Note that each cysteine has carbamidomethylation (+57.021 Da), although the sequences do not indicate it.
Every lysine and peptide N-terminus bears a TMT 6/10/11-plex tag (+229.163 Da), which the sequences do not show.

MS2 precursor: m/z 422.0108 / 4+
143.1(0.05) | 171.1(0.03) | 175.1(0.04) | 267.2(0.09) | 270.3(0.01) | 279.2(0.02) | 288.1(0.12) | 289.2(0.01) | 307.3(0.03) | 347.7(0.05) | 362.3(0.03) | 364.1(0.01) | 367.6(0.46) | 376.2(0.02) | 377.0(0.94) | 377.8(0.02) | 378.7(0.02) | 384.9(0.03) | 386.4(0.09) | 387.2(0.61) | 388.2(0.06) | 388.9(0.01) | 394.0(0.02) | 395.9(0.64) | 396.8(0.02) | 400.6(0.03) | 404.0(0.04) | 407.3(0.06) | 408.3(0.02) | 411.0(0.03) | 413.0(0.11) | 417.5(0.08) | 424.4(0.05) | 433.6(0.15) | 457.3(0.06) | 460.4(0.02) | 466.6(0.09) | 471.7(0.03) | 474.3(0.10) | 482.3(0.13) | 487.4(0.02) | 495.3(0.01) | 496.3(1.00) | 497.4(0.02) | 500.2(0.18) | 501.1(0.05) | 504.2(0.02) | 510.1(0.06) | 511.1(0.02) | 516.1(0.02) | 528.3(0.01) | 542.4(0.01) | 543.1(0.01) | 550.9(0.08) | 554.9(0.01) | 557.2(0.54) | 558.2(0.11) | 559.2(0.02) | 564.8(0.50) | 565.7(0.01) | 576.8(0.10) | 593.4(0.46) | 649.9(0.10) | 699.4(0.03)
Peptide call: FRPLTFHGLVLR - very strong, 99%
PTMs: only the fixed ones | Precursor mass error: +0.1 ppm | Observed mass: 1684.014 Da
Fragment matches:
y1 175.1
b2²⁺ 267.2
y2 288.1
y6²⁺ 347.7
b7³⁺ or b1 377.0
y3 387.2
y3 M+1 388.2
b8³⁺ 395.9
b9³⁺ 433.6
b10³⁺ 466.6
y8²⁺ 471.7
y4-H2O 482.3
b6²⁺ 496.3
y4 500.2
y4 M+1 501.1
y5 557.2
y5 M+1 558.2
b7²⁺ 564.8
y10²⁺ 576.8
b8²⁺ 593.4
b9²⁺ 649.9
b10²⁺ 699.4

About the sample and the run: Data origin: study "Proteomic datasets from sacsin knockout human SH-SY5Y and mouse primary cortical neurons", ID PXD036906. The sample was obtained from Mus musculus. Protease used: trypsin. Fragmentation = CID. Fragment masses are of low resolution, good to about 0.5 m/z.